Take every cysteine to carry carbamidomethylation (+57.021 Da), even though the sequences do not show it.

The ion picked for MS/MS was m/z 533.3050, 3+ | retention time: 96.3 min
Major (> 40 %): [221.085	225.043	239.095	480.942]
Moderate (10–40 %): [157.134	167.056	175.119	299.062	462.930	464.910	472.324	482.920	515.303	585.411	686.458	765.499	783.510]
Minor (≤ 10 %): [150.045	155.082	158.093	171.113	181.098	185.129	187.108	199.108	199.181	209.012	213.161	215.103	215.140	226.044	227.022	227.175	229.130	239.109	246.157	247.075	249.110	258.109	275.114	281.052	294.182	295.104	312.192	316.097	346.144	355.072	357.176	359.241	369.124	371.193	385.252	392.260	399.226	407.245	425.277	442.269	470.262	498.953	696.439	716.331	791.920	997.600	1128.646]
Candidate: LAADVMDVPTLIIAR, near certain, 99%
Molecular formula: C71H124N18O21S
Calculated monoisotopic mass: 1596.8909 Da
Precursor mass error: +1.4 ppm
Explained intensity: 30%
Bonds covered: 12 of 14
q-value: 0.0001
Protein match: isocitrate lyase (CHLRE_06g282800v5, A8J244)
Taxon: Chlamydomonas reinhardtii
Observed mass: 1596.893 Da
Residues whose order the peaks leave open: L1-A2, A3-D4
Fragment matches: a2 157.13, y1-NH3 158.09, y1 175.12, b2 185.13, y2-NH3 229.13, y2 246.16, internal AAD 258.11, internal PTL-H2O 294.18, internal PTL 312.19, internal DVM 346.14, internal AADV 357.18, y3 359.24, b4 371.19, y7^2+ 392.26, internal PTLI 425.28, a5 442.27, b5 470.26, y4 472.32, y5 585.41, y6 686.46, b7 716.33, y7-H2O 765.50, y7 783.51, y9 997.60, y10 1128.65

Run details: The specimen is from Chlamydomonas reinhardtii. enzyme=trypsin. The spectra were recorded on Orbitrap Exploris 480.